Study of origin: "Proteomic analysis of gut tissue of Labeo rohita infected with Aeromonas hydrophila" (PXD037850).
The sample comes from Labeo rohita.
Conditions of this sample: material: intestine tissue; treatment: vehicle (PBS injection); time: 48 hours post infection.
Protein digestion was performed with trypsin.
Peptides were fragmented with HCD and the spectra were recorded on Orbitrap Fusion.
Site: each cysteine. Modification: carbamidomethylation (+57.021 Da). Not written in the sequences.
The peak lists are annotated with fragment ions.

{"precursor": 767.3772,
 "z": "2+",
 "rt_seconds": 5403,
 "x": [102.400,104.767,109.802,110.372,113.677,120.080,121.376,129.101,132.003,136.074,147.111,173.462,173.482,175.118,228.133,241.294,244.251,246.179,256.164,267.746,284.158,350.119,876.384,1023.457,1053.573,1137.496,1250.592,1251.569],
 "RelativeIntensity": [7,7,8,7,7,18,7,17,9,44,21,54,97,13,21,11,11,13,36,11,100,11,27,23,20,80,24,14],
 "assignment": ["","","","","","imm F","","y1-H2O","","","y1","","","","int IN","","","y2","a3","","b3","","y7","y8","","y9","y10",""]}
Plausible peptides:
1. (+42.01)-AGLINFEDEQEVK (near certain, 99%)
Monoisotopic mass: 1532.7359 Da
From protein: Cytochrome c oxidase assembly factor 7 (ROHU_007695, A0A498MND7)
Location: 2-14
Order taken from the database: A1-L3, E7-E11